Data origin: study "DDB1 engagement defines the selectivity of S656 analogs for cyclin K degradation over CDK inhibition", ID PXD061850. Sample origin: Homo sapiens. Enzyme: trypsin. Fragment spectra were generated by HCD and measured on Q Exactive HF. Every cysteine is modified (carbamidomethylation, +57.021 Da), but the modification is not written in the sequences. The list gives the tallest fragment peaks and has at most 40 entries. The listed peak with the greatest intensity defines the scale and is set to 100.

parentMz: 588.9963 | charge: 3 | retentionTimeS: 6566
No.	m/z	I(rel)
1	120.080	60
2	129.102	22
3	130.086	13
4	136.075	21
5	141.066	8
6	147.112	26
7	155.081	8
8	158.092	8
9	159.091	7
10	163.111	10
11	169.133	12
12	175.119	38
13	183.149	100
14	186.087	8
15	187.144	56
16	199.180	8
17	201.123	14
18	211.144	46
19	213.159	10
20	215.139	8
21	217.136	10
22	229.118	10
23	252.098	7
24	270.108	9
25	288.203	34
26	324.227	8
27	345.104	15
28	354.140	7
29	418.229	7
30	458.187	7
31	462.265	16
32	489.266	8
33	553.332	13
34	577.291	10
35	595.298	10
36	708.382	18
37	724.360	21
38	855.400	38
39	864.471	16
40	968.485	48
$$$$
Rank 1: [+26.0157]-AKDIVPGDIVEIAVGDK
ID confidence: speculative, 35%
Neutral mass: 1763.967 Da
Fragment matches: y1-H2O (129.102); y1-NH3 (130.086); y1 (147.112); y4 (418.229); y5 (489.266); b5 (553.332)